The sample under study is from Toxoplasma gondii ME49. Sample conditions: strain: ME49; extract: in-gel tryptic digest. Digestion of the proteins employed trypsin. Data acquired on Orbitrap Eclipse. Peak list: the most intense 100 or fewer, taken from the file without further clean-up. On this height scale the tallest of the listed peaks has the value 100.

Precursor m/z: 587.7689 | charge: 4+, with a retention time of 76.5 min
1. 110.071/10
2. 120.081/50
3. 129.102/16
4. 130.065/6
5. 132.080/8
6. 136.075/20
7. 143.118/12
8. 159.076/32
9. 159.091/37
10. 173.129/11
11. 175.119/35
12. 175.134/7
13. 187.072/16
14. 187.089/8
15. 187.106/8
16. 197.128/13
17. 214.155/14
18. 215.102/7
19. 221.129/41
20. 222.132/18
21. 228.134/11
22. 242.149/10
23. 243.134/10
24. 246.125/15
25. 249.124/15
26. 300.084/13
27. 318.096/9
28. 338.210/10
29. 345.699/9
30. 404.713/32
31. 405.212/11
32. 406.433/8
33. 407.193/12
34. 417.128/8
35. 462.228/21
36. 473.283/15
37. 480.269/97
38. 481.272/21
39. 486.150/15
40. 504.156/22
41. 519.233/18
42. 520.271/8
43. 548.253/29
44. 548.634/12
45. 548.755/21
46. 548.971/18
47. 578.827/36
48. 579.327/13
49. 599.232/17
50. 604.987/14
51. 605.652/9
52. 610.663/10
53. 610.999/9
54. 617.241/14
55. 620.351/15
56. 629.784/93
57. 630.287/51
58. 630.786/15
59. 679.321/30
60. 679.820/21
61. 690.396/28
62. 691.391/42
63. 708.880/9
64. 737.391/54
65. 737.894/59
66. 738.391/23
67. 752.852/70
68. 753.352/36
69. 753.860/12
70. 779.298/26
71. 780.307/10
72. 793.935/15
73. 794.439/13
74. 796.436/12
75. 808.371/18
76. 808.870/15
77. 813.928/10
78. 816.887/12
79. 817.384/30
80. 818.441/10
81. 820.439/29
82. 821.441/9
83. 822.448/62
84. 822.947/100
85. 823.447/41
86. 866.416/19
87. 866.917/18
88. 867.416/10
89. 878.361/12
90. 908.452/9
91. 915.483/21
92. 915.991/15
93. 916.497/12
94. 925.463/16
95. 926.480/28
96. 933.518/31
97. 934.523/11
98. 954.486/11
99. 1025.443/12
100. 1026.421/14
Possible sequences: {"DADDSIVQFVYGDDGRDPAHR": "confident"}
PTMs: none; Chemical formula: C99H146N30O37; Bond coverage: 13 of 20; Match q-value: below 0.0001; Taxon: Toxoplasma gondii
Peak assignments: Imm-H (110.071) | Imm-F (120.081) | Imm-Y (136.075) | a2 (159.076) | y1 (175.119) | b2 (187.072) | internal DDS-H2O (300.084) | internal DDS (318.096) | y7 2+ (404.713) | y7 2+ 13C (405.212) | b4 (417.128) | y8 2+ (462.228) | y4 (480.269) | y4 13C (481.272) | b5-H2O (486.150) | b5 (504.156) | y10 2+ (548.253) | y10 2+ 13C (548.755) | b6-H2O (599.232) | b6 (617.241) | y11 2+ (629.784) | y11 2+ 13C (630.287) | y11 2+ 13C2 (630.786) | y12 2+ (679.321) | y12 2+ 13C (679.820) | y13 2+ (752.852) | y13 2+ 13C (753.352) | y13 2+ 13C2 (753.860) | y14-NH3 2+ (808.371) | y14-NH3 2+ 13C (808.870) | y14 2+ (816.887) | y15 2+ (866.416) | y15 2+ 13C (866.917) | y15 2+ 13C2 (867.416)